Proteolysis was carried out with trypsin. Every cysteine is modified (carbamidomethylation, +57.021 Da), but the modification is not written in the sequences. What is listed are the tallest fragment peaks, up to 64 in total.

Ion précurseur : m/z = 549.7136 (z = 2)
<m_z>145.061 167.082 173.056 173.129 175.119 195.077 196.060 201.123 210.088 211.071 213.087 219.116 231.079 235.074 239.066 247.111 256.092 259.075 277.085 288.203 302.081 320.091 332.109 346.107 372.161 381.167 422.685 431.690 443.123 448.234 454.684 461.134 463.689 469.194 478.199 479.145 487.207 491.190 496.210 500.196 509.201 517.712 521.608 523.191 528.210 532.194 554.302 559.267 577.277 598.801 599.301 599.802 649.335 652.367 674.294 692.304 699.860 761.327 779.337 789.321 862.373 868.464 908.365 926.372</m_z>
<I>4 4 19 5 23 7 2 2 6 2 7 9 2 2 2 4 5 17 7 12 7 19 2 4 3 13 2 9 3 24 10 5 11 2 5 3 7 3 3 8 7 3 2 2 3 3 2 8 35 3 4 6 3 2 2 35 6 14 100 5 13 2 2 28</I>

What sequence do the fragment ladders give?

Neutral precursor mass: 1097.413 Da, from m/z 549.7136 at charge 2+.

y series, read from the C-terminus, beginning at water plus a proton (19.018):
y1 175.119: +156.101 = R
y2 288.203: +113.084 = L/I
y3 448.234: +160.031 = C(+57.02)
y4 577.277: +129.043 = E
y5 692.304: +115.027 = D
y6 779.337: +87.033 = S
y7 926.372: +147.035 = M(+15.99)
From: last y ion; to: whole peptide (MH+); difference: 172.05 = a mass that would fit D + G

b-ion ladder, read starting at the N-terminus, from a single proton (1.007):
b 173.056: +172.049 = a mass that would fit D + G
b 320.091: +147.035 = M(+15.99)

These singly charged ions give only part of the sequence: [gap 172.049]M[Oxidation]SDECLR. Any L could be I.

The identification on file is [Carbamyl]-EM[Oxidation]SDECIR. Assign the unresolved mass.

Gap 172.049 -> [Carbamyl]-E (172.048)
Its calculated mass is 1097.412 Da, and the precursor gives 1097.413.

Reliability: probable, 90%
Ions assigned:
ion	m/z
y1	175.119
y2	288.203
y3	448.234
y4	577.277
y5	692.304
y6	779.337
y7	926.372
y7++	463.689
b1	173.056
b2	320.091
y4-H2O	559.267
y5-H2O	674.294
y6-H2O	761.327
y6-H2O++	381.167
y7-CH4SO	862.373
y7-H2O	908.365
y7-CH4SO++	431.690
y7-H2O++	454.684
b2-CH4SO	256.092
b2-H2O	302.081
a1	145.061
precursor-CH4SO++	517.712
internal M[Oxidation]S	235.074
internal SDE	332.109
internal M[Oxidation]SDE	479.145